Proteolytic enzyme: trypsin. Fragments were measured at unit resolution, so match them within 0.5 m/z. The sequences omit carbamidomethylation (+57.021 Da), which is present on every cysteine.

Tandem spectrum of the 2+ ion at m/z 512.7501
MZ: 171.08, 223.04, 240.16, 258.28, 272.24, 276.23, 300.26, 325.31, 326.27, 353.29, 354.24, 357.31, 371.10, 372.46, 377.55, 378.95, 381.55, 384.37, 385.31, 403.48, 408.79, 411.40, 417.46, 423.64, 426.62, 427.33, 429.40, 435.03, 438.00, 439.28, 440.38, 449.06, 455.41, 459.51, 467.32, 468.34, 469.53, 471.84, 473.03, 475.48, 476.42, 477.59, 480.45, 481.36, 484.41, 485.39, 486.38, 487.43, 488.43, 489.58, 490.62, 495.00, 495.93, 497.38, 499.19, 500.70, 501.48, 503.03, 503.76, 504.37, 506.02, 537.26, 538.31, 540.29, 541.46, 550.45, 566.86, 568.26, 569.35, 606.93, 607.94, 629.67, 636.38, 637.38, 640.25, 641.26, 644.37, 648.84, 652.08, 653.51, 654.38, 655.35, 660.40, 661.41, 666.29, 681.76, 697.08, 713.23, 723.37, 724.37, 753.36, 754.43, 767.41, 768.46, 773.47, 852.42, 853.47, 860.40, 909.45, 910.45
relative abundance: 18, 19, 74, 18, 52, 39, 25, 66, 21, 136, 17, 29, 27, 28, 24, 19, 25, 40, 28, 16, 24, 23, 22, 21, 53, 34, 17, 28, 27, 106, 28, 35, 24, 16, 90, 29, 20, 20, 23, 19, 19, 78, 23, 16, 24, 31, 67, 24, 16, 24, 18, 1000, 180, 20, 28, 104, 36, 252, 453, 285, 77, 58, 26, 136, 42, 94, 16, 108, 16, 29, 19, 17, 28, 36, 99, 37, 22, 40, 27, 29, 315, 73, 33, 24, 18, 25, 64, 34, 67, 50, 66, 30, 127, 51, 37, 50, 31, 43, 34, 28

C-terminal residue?
It is lysine (K).

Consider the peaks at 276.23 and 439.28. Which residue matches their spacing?
Peak-to-peak difference 163.05; matches tyrosine (Y), residue mass 163.06.

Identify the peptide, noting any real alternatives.
EQINTYEK
Estimated probability: 0.99

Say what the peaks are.
y2 = 276.23; y3 = 439.28; y4 = 540.29; y5 = 654.38; y6 = 767.41; b3 = 371.10; b4 = 485.39; y5-H2O = 636.38; b2-H2O = 240.16; b3-H2O = 353.29; b4-H2O = 467.32; b5-H2O = 568.26; b7-H2O = 860.40; p-H2O^2 = 503.76; y3 M+1 = 440.38; y4 M+1 = 541.46; y5 M+1 = 655.35; y6 M+1 = 768.46

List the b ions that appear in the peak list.
b3 and b4.

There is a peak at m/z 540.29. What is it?
The m/z 540.29 peak is y4, meaning the last 4 residues (TYEK), charge 1+.